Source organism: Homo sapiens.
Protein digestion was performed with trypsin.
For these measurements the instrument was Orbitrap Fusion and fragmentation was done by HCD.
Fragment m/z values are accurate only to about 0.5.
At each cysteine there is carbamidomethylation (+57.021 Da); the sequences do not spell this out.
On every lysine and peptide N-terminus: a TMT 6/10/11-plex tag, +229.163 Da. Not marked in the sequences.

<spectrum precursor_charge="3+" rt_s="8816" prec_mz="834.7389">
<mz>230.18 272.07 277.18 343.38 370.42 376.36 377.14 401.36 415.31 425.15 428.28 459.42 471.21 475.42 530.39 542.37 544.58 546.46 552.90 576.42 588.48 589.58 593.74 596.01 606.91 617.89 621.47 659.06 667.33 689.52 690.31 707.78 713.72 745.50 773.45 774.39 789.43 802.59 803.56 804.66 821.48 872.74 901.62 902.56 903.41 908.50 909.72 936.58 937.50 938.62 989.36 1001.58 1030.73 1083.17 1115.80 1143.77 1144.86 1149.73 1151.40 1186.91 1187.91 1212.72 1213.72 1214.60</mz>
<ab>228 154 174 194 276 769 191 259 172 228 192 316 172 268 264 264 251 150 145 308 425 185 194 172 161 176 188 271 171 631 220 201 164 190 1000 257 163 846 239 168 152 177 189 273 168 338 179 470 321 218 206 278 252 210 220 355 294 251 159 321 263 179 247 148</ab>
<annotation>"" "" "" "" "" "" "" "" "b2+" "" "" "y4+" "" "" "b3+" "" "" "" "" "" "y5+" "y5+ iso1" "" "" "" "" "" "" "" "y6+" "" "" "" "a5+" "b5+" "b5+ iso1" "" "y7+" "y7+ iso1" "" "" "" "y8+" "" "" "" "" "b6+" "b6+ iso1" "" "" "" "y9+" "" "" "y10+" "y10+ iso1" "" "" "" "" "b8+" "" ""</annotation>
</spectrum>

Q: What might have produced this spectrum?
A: QGDENYM(ox)EFLEVLTEGLNR
Chance of being right: 99%
Other candidates: nothing close